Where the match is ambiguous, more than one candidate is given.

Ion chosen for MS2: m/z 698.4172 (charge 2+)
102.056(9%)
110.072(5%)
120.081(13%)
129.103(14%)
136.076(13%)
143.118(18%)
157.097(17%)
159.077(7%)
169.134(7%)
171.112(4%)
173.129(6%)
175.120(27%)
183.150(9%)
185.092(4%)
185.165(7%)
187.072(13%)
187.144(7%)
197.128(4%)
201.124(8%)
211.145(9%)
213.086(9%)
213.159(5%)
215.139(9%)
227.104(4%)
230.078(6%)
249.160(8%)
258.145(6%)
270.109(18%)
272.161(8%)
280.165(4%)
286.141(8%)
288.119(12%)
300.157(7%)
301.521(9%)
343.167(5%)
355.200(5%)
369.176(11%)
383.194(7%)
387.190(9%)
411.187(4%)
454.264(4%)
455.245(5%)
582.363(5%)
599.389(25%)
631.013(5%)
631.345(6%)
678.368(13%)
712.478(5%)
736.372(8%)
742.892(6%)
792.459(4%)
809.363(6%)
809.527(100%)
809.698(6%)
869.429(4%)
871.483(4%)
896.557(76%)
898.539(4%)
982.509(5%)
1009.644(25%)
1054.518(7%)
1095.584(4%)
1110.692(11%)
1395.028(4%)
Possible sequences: {"VGETLSPLPLTLR": 0.99}
Modifications: none | Monoisotopic mass: 1394.8133 Da | Explained intensity: 65% | Cleavages seen: 8 of 12 | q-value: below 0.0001 | Source protein: Metallopeptidase TldD-related protein (OGH68_07900, A0ABY6I3R9) | Measured neutral mass: 1394.820 Da
Identified fragments: immonium E at 102.06; a2 at 129.10; b2 at 157.10; int GE-CO at 159.08; int LS-CO at 173.13; y1 at 175.12; int PL-CO at 183.15; int SP at 185.09; int GE at 187.07; int TL-CO at 187.14; int TL-H2O at 197.13; int LS at 201.12; int PL at 211.15; int TL at 215.14; a3 at 258.15; int GET-H2O at 270.11; b3 at 286.14; int GET at 288.12; b4-H2O at 369.18; b4 at 387.19; y5-NH3 at 582.36; y5 at 599.39; y6 at 712.48; y7 at 809.53; y8 at 896.56; y9 at 1009.64; y10 at 1110.69

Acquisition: The sample material stems from Streptomyces peucetius subsp. caesius. Digestion protease: trypsin. Instrument and fragmentation method: Q Exactive HF, HCD.